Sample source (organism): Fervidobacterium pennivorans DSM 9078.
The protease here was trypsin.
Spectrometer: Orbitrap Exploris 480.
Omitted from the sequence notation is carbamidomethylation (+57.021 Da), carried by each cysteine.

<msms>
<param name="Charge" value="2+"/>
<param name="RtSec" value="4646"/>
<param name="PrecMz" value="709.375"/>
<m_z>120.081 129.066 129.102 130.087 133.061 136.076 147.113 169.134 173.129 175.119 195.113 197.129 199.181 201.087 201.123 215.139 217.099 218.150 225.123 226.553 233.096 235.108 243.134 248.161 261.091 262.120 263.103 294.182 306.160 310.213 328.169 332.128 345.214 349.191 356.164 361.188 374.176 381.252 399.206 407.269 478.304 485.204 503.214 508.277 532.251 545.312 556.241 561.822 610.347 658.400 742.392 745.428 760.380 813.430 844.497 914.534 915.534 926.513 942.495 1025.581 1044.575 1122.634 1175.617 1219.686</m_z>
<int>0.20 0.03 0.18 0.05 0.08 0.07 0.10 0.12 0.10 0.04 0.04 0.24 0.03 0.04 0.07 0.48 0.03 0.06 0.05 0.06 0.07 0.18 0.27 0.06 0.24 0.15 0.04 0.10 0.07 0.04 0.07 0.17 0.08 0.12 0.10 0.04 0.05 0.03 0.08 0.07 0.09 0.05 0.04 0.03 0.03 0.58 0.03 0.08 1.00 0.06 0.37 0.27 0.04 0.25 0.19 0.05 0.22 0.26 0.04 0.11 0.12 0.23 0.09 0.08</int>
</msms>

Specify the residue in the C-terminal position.
The residue is lysine (K).

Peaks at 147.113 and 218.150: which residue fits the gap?
The spacing of 71.037 matches alanine (A), whose residue mass is 71.037.

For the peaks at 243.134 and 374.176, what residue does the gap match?
The gap comes to 131.042. The residue that fits is methionine (M), residue mass 131.040.

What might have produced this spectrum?
EIMEAVSIPVMAK
Confidence: almost certain

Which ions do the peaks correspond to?
y1+ = 147.113; y2+ = 218.150; y3+ = 349.191; y5+ = 545.312; y6+ = 658.400; y7+ = 745.428; y8+ = 844.497; y9+ = 915.534; y10+ = 1044.575; y11+ = 1175.617; b2+ = 243.134; b3+ = 374.176; b4+ = 503.214; y1-H2O+ = 129.102; y1-NH3+ = 130.087; y2-NH3+ = 201.123; b2-H2O+ = 225.123; b3-H2O+ = 356.164; b4-H2O+ = 485.204; b5-H2O+ = 556.241; a2+ = 215.139; internal-IPV = 310.213; internal-PVM = 328.169; internal-MEA = 332.128; internal-PVMA = 399.206

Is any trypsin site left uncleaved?
Zero.

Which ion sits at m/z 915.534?
That peak, m/z 915.534, is y9+: the last 9 residues (AVSIPVMAK), charge 1+.